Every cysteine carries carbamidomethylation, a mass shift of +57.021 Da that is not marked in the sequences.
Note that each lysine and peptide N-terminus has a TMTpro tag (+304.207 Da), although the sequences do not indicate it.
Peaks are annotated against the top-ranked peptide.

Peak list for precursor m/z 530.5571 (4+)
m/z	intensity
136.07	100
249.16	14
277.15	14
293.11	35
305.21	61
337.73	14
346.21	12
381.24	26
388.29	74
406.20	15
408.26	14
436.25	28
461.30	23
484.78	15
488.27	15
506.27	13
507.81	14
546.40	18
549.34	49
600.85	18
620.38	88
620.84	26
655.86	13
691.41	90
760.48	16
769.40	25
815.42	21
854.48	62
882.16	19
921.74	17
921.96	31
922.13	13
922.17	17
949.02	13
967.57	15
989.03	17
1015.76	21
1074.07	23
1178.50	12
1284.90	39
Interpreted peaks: nothing assigned
Matches: unknown

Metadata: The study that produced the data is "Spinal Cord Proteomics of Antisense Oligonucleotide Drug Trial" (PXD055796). Species sampled: Homo sapiens. Sample details: run type: fraction series; material: spinal cord tissue; extract: high-pH reversed-phase peptide fraction; fraction: 28. Digested with trypsin. These are HCD spectra acquired on Orbitrap Astral.